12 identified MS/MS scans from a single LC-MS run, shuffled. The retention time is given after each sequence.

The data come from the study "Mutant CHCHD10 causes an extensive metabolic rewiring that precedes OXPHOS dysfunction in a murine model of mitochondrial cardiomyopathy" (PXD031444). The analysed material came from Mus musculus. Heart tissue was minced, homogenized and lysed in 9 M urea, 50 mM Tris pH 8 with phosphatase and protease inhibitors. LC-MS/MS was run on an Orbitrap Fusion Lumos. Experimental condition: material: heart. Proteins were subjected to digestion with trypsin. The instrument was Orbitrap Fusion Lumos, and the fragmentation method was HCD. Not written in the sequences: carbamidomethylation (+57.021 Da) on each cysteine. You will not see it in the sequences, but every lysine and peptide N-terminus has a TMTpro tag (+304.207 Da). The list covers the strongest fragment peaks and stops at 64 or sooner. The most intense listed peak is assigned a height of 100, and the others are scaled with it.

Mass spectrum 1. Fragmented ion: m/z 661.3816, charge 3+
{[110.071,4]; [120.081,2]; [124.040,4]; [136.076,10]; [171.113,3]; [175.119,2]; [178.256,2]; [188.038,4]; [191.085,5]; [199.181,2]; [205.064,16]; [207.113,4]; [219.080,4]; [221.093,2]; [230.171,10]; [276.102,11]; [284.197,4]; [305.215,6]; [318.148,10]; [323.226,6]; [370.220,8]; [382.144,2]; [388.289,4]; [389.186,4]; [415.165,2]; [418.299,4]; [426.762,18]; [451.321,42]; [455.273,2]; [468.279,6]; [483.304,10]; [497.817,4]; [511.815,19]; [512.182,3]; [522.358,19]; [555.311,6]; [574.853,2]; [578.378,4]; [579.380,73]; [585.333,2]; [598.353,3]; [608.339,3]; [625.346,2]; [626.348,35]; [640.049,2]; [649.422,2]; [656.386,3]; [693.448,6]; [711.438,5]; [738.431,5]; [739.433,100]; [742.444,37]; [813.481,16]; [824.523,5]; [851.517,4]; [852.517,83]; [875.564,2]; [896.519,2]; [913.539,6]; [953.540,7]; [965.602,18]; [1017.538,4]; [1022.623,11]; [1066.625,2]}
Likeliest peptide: YSALIIGM[Oxidation]AYGAK
Confidence: confident
Ions assigned:
ion	m/z
y1	451.321
y2	522.358
y3	579.380
y4	742.444
y5	813.481
y7	1017.538
b1	468.279
b2	555.311
b3	626.348
b4	739.433
b5	852.517
b6	965.602
b7	1022.623
y6-CH4SO	896.519
y7-CH4SO	953.540
y8-CH4SO	1066.625
b3-H2O	608.339
a3	598.353
a4	711.438
a5	824.523
parent-CH4SO 3+	640.049
IG internal	171.113
M[Oxidation]A-CO internal	191.085
GM[Oxidation] internal	205.064
M[Oxidation]A internal	219.080
YG internal	221.093
GM[Oxidation]A internal	276.102
IIG internal	284.197
IGM[Oxidation] internal	318.148
M[Oxidation]AY internal	382.144
IGM[Oxidation]A internal	389.186
immonium Y	136.076
whole tag	305.215
Eluted at 73.6 min

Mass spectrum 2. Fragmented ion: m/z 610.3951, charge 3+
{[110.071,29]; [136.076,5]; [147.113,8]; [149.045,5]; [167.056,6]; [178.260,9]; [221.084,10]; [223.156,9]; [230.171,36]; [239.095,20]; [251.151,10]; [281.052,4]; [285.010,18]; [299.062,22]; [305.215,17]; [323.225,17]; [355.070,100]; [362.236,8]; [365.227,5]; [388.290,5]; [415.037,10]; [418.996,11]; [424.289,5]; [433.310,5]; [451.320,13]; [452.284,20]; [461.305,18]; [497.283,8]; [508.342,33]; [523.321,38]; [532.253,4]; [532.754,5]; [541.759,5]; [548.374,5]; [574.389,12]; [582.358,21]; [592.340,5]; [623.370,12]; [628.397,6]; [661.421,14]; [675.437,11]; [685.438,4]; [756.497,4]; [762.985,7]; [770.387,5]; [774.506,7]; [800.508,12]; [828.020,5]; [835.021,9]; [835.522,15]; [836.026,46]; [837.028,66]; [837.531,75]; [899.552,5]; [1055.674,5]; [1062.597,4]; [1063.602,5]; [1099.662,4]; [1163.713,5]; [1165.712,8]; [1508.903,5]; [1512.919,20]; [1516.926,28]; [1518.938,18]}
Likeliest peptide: GVITVKDGK
Confidence: confident
Ions assigned:
ion	m/z
y1	451.320
y2	508.342
y3	623.370
y4	1055.674
y6 2+	628.397
b1	362.236
b2	461.305
b3	574.389
b4	675.437
b5	774.506
b7 2+	661.421
b5-H2O	756.497
a2	433.310
whole tag	305.215
Eluted at 41.1 min

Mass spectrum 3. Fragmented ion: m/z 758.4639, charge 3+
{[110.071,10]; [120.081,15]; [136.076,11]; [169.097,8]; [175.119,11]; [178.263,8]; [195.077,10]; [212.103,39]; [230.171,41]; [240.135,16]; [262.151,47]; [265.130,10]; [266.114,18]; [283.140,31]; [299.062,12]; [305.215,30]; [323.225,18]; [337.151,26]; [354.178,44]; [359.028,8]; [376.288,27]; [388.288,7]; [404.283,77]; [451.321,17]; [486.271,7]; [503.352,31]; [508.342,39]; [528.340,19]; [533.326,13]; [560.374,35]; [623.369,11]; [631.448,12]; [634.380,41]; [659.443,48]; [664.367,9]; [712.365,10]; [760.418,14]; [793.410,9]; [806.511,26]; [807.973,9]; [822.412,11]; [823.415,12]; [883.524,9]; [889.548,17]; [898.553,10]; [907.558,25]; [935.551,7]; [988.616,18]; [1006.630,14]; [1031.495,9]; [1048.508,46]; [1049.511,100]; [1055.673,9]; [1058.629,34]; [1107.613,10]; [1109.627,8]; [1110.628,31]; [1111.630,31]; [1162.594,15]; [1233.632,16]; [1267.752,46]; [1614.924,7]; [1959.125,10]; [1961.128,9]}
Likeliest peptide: VVGVFTVPDKDGK
Confidence: confident
Ions assigned:
ion	m/z
y1	451.321
y2	508.342
y3	623.369
y4	1055.673
y4 2+	528.340
y6	1267.752
y6 2+	634.380
y9	1614.924
y9 2+	807.973
y12 2+	935.551
b1	404.283
b2	503.352
b3	560.374
b4	659.443
b5	806.511
b6	907.558
b7	1006.630
b11 2+	883.524
b6-H2O	889.548
b7-H2O	988.616
a1	376.288
a4	631.448
PDKD internal	760.418
immonium F	120.081
whole tag	305.215
Eluted at 66.0 min

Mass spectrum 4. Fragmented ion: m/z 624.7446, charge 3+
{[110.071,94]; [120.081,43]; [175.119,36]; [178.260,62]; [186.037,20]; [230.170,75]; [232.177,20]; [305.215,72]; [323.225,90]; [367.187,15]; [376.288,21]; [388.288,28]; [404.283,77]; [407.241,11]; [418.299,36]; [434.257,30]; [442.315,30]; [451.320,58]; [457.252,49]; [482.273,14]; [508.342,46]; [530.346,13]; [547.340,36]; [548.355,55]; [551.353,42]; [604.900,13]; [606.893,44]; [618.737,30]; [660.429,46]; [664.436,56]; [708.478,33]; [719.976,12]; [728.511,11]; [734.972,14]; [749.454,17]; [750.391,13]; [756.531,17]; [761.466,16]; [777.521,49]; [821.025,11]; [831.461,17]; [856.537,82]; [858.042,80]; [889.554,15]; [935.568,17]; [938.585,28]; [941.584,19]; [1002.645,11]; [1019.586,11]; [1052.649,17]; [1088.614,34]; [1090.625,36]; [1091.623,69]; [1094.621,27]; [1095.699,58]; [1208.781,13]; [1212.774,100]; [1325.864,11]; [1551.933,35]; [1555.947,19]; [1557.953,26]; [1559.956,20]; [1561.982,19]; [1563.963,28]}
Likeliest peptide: VFLLPDKK
Confidence: confident
Ions assigned:
ion	m/z
y1	451.320
y2 2+	442.315
y4	1095.699
y4 2+	548.355
y5	1208.781
y5 2+	604.900
y7 2+	734.972
b1	404.283
b2	551.353
b3	664.436
b4	777.521
a1	376.288
parent-H2O 3+	618.737
immonium F	120.081
whole tag	305.215
Probable second peptide in the scan: ELLPLIKPQGR/3 at m/z 624.74, with y1 175.119, y4 457.252, b2 547.340, b3 660.429, y5 889.554, y6 1002.645, y8 1212.774, y9 1325.864
Eluted at 67.3 min

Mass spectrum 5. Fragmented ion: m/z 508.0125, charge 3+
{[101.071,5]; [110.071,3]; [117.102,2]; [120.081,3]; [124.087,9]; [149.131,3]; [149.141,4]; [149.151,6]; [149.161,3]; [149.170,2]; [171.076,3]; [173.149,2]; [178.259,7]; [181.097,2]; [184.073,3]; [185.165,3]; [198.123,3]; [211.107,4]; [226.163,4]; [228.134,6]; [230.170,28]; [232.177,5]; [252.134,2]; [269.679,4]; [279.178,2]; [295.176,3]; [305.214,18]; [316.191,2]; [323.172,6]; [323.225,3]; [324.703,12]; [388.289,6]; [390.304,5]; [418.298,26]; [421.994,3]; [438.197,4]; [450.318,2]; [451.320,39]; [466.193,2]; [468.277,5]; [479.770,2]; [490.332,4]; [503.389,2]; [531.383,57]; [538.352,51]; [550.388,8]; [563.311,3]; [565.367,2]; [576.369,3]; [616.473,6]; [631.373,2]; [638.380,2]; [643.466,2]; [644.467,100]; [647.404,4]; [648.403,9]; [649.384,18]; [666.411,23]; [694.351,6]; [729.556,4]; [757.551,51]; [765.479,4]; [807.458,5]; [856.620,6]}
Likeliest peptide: LLLLVQSK
Confidence: confident
Ions assigned:
ion	m/z
y1	451.320
y1 2+	226.163
y2	538.352
y2 2+	269.679
y3	666.411
y4	765.479
b1	418.298
b2	531.383
b3	644.467
b4	757.551
b5	856.620
y3-H2O	648.403
y3-NH3	649.384
y3-H2O 2+	324.703
a1	390.304
a2	503.389
a3	616.473
a4	729.556
VQ internal	228.134
immonium Q	101.071
whole tag	305.214
Eluted at 89.9 min

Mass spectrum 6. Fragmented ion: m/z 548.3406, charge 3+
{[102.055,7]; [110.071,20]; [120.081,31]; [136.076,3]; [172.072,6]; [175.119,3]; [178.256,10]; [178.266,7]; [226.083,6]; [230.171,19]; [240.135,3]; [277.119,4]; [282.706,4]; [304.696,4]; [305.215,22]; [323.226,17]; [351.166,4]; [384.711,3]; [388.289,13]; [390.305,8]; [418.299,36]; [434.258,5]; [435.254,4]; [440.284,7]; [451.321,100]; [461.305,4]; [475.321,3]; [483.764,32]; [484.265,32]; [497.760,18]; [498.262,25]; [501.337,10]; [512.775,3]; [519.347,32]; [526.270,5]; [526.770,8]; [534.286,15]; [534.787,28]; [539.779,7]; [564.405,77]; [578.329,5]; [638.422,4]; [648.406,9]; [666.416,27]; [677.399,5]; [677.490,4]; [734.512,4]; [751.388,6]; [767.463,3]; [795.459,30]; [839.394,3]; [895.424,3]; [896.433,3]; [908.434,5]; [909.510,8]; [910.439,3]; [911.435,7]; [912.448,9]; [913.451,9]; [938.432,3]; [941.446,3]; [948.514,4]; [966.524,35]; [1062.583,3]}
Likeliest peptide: LTFENGLLK
Confidence: confident
Ions assigned:
ion	m/z
y1	451.321
y2	564.405
y2 2+	282.706
y3	677.490
y4	734.512
b1	418.299
b2	519.347
b3	666.416
b4	795.459
b5	909.510
b6	966.524
b2-H2O	501.337
b3-H2O	648.406
b6-H2O	948.514
b7-NH3	1062.583
a1	390.305
a3	638.422
a4	767.463
NG internal	172.072
FE internal	277.119
immonium E	102.055
immonium F	120.081
whole tag	305.215
Eluted at 77.2 min

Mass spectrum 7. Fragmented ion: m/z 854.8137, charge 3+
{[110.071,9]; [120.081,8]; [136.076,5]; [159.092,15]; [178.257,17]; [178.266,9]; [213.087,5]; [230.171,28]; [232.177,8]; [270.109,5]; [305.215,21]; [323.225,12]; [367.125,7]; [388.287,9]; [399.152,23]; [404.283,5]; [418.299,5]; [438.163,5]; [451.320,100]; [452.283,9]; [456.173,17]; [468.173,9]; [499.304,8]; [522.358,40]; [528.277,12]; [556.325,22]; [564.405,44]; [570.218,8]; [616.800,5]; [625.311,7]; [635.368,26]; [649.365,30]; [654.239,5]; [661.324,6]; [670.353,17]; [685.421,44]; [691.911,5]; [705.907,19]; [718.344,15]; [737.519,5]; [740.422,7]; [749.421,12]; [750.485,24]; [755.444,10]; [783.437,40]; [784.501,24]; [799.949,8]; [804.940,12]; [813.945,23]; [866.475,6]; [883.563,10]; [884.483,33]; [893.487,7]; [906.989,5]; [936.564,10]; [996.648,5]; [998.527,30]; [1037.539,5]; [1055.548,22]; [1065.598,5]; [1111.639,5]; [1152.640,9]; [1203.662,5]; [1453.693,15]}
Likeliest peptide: KMENWLSEWWLK
Confidence: probable
Ions assigned:
ion	m/z
y1	451.320
y2	564.405
y3	750.485
y4	936.564
y5	1065.598
y6	1152.640
b1	737.519
b3 2+	499.304
b4	1111.639
b4 2+	556.325
b5 2+	649.365
b6 2+	705.907
b7 2+	749.421
b8 2+	813.945
b9 2+	906.989
b7-H2O 2+	740.422
b8-H2O 2+	804.940
immonium W	159.092
whole tag	305.215
Eluted at 105.2 min

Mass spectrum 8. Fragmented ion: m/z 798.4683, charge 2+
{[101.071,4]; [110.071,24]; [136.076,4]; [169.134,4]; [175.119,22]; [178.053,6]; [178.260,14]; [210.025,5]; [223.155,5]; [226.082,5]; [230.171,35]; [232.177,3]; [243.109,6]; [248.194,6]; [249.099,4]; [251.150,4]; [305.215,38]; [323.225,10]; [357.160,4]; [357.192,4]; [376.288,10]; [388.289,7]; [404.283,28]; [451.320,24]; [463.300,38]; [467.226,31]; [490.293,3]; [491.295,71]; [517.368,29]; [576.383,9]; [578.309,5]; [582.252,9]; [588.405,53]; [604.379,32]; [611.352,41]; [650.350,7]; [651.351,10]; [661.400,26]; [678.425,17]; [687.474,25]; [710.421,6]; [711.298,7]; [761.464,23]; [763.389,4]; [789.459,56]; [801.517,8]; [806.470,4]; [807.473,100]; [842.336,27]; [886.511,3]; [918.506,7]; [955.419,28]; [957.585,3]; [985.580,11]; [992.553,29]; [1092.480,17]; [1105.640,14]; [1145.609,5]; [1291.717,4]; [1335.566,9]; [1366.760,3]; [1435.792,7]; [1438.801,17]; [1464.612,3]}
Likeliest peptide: WIGQPVCK
Confidence: confident
Ions assigned:
ion	m/z
y1	451.320
y2	611.352
y3	710.421
y4	807.473
y6	992.553
y7	1105.640
b1	491.295
b2	604.379
b3	661.400
b4	789.459
b5	886.511
b6	985.580
b7	1145.609
y5-NH3	918.506
a1	463.300
a2	576.383
a4	761.464
a6	957.585
PVC internal	357.160
immonium Q	101.071
whole tag	305.215
Probable second peptide in the scan: VLAVNQENEHLMEDYER/3 at m/z 798.40, with y1 175.119, y3 467.226, b2 517.368, y4 582.252, b3 588.405, b4 687.474, y5 711.298, b5 801.517, y6 842.336, y7 955.419, y8 1092.480, y10 1335.566, y11 1464.612
Eluted at 55.4 min

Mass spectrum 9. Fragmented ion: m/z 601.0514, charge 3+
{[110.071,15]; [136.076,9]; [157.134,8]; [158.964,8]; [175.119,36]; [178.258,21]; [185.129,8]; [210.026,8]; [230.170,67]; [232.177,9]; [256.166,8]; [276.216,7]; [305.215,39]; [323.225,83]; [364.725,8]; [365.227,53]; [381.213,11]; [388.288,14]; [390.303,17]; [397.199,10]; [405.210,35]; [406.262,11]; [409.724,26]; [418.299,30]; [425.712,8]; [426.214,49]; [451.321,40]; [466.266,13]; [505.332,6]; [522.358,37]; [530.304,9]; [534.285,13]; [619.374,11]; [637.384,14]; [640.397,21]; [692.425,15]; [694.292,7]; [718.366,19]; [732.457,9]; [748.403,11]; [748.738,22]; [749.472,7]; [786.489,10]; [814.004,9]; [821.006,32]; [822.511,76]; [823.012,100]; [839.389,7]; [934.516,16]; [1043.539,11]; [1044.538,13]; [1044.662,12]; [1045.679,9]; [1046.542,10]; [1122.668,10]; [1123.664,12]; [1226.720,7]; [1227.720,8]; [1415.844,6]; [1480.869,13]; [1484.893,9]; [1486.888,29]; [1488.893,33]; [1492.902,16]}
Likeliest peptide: ISNLKDAK
Confidence: confident
Ions assigned:
ion	m/z
y1	451.321
y2	522.358
y3	637.384
y7 2+	692.425
b1	418.299
b2	505.332
b3	619.374
b4	732.457
b6 2+	640.397
a1	390.303
whole tag	305.215
Eluted at 44.5 min

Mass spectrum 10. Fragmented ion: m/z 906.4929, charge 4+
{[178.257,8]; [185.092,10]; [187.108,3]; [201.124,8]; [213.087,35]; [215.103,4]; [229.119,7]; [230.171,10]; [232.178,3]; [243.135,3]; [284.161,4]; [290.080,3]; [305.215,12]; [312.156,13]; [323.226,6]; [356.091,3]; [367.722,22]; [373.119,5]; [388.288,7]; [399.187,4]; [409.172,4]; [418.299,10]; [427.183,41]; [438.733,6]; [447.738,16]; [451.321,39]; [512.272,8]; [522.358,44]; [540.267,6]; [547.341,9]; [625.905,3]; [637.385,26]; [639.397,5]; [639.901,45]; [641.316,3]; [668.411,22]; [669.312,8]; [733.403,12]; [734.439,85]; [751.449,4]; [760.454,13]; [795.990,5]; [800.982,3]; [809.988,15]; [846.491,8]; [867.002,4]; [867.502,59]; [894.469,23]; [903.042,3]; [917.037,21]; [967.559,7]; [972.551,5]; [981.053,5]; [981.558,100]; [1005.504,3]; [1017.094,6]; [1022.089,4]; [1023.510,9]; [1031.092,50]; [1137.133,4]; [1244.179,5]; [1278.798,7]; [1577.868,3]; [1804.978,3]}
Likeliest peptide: LEGELKGPSVDVEVPDVDLECPDAK
Confidence: confident
Ions assigned:
ion	m/z
y1	451.321
y2	522.358
y3	637.385
y4	734.439
y4 2+	367.722
y5	894.469
y5 2+	447.738
y6	1023.510
b1	418.299
b2	547.341
b4	733.403
b5	846.491
b6	1278.798
b6 2+	639.901
b7 2+	668.411
b9 2+	760.454
b10 2+	809.988
b11 2+	867.502
b12 2+	917.037
b13 2+	981.558
b14 2+	1031.092
b16 2+	1137.133
b18 2+	1244.179
y5-H2O 2+	438.733
y6-H2O	1005.504
b9-H2O 2+	751.449
b10-H2O 2+	800.982
b13-H2O 2+	972.551
b14-H2O 2+	1022.089
PS internal	185.092
SV internal	187.108
VE-CO internal	201.124
PD internal	213.087
VD internal	215.103
VE internal	229.119
EL internal	243.135
PSV internal	284.161
EC internal	290.080
VPD internal	312.156
CPD internal	373.119
PSVD internal	399.187
PDVD internal	427.183
PDVDL internal	540.267
PDVDLE internal	669.312
whole tag	305.215
Eluted at 81.7 min

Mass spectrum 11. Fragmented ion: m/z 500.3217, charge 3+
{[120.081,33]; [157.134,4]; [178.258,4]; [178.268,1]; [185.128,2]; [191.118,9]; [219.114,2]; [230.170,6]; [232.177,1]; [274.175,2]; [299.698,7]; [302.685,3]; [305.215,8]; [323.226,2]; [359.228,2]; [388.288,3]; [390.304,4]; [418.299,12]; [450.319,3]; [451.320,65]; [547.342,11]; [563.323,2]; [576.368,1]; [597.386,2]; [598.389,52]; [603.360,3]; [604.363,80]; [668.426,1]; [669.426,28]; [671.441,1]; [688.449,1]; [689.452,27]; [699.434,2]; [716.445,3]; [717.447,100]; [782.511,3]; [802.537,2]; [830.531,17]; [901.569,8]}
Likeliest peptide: LEGLLAFK
Confidence: confident
Ions assigned:
ion	m/z
y1	451.320
y2	598.389
y2 2+	299.698
y3	669.426
y4	782.511
b1	418.299
b2	547.342
b3	604.363
b4	717.447
b5	830.531
b6	901.569
b4-H2O	699.434
a1	390.304
a3	576.368
a4	689.452
a5	802.537
LA-CO internal	157.134
LA internal	185.128
AF-CO internal	191.118
AF internal	219.114
immonium F	120.081
whole tag	305.215
Eluted at 93.7 min

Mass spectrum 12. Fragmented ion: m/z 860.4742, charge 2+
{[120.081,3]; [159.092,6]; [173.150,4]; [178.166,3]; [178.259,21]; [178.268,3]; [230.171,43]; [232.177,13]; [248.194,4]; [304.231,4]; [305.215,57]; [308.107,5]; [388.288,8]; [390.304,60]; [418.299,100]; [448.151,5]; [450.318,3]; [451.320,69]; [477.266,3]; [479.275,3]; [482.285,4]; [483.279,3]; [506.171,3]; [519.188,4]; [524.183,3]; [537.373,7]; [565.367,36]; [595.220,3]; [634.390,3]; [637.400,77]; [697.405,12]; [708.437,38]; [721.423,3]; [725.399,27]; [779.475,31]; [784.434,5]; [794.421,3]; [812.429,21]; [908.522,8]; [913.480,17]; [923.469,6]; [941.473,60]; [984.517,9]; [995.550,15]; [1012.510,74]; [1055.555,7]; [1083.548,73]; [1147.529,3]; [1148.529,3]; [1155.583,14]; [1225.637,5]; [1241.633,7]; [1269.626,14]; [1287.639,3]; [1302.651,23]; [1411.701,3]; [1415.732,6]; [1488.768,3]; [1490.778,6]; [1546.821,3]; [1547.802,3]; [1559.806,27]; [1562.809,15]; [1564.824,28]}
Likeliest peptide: IFCSEAAWK
Confidence: confident
Ions assigned:
ion	m/z
y1	451.320
y2	637.400
y3	708.437
y4	779.475
y5	908.522
y6	995.550
y7	1155.583
y8	1302.651
b1	418.299
b2	565.367
b3	725.399
b4	812.429
b5	941.473
b6	1012.510
b7	1083.548
b8	1269.626
b4-H2O	794.421
b5-H2O	923.469
a1	390.304
a2	537.373
a3	697.405
a4	784.434
a5	913.480
a6	984.517
a7	1055.555
a8	1241.633
FC internal	308.107
CSEA internal	448.151
FCSE internal	524.183
immonium F	120.081
immonium W	159.092
whole tag	305.215
Eluted at 70.8 min